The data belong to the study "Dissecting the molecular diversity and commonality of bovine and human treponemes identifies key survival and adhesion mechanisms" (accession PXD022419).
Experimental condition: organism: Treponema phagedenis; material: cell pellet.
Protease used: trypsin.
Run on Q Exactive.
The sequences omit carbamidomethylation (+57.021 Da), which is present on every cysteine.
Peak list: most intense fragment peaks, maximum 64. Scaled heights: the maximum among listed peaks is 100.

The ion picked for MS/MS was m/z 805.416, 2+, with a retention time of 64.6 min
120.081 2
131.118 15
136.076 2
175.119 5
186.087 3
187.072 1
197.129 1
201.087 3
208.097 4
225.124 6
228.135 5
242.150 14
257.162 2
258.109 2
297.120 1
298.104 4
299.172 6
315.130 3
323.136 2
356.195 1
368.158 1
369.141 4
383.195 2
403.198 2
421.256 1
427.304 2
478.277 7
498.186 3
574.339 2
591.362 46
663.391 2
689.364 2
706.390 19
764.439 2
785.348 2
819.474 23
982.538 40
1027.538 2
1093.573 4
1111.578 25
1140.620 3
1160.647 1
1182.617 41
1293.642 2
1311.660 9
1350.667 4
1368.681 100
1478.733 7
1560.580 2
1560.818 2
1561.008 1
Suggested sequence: LQGEAEYLDLGFVR
Conf.: 99%
Chemical formula: C73H112N18O23; Monoisotopic mass: 1608.8148 Da; Intensity explained: 86%; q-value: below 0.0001; Source protein: Restriction endonuclease type IV Mrr domain-containing protein (TPHV1_130022, A0A0B7GQX1)
Annotated peaks: {"120.081": "imm F", "136.076": "imm Y", "175.119": "y1", "186.087": "int(QG)", "187.072": "int(GE)", "201.087": "int(EA)", "225.124": "b2-NH3", "242.150": "b2", "257.162": "y2-NH3", "258.109": "int(GEA)", "297.120": "int(QGE-H2O)", "299.172": "b3", "315.130": "int(QGE)", "421.256": "y3", "478.277": "y4", "574.339": "y5-NH3", "591.362": "y5", "689.364": "y6-NH3", "706.390": "y6", "819.474": "y7", "982.538": "y8", "1093.573": "y9-H2O", "1111.578": "y9", "1182.617": "y10", "1293.642": "y11-H2O", "1311.660": "y11", "1350.667": "y12-H2O", "1368.681": "y12", "1478.733": "y13-H2O"}